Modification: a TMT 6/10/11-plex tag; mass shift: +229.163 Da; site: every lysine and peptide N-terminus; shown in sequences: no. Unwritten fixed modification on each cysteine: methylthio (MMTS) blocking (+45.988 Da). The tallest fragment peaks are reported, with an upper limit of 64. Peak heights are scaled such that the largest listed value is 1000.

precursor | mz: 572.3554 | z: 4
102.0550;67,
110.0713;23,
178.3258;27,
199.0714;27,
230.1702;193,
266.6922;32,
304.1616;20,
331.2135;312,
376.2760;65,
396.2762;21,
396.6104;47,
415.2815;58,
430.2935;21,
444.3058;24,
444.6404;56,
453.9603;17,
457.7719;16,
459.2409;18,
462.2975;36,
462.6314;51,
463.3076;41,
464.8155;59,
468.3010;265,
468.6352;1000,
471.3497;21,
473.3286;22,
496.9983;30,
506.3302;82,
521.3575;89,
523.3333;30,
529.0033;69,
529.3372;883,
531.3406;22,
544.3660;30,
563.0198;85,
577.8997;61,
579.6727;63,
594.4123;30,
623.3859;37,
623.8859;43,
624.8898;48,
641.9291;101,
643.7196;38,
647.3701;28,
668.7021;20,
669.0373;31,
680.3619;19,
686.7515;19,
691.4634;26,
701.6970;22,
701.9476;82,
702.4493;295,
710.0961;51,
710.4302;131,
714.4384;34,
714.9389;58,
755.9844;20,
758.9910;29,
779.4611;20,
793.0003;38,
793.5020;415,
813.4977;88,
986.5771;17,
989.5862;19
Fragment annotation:
102.0550,Imm-E
230.1702,intact tag
266.6922,y2 2+
331.2135,y3 2+
376.2760,y1
415.2815,b3 2+
464.8155,b4 2+
521.3575,b5 2+
577.8997,b6 2+
641.9291,b7 2+
691.4634,b8 2+
755.9844,b9 2+
813.4977,b10 2+
What it could be: {"LKEVLLQVEDERK": "99%"}
Formula: C94[13C]12H183N22[15N]3O29 | Theoretical neutral mass: 2285.3927 Da | Precursor error: -0.1 ppm | Explained intensity: 20% | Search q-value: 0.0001 | Protein's organism: Mus musculus | Precursor neutral mass: 2285.392 Da | Residues whose order the peaks leave open: L1-E3

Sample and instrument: The material is from Mus musculus. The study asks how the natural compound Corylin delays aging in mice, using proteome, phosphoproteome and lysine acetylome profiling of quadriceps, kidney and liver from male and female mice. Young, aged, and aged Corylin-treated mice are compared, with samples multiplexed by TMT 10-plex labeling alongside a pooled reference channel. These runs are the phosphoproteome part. The sample: strain: C57BL/6J; material: quadriceps muscle; extract: TiO2 phosphopeptide enrichment (acetyl-lysine flow-through); sex: male; mixed groups: young, aged, aged + Corylin, pooled reference. The peptides come from proteins digested with trypsin. The peptides were measured on Orbitrap Fusion Lumos.